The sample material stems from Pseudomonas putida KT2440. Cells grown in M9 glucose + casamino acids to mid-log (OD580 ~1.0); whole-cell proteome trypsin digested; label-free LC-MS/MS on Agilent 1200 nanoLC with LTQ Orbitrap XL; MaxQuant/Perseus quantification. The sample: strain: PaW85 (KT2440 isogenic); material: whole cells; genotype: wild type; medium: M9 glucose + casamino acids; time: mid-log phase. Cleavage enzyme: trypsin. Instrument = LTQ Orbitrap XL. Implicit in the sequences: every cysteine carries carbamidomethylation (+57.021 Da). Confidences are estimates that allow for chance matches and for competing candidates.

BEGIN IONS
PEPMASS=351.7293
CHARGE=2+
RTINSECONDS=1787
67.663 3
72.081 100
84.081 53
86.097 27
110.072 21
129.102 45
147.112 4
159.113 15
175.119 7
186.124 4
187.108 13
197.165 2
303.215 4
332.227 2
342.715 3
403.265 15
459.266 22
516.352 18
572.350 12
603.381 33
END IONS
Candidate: VSLAGKK 0.99
Mods: none
Calculated monoisotopic mass: 701.4436 Da
Mass error: +0.7 ppm
Explained intensity: 82%
Cleavages seen: 5 of 6
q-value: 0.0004
From protein: Ubiquinone biosynthesis O-methyltransferase (ubiG, Q88M10)
Residues whose order the peaks leave open: G5-K6
Annotation:
72.081 immonium V
84.081 immonium K-NH3
86.097 immonium L/I
129.102 y(1)-H2O
147.112 y(1)
159.113 a(2)
186.124 GK internal
187.108 b(2)
332.227 y(3)
403.265 y(4)
516.352 y(5)
603.381 y(6)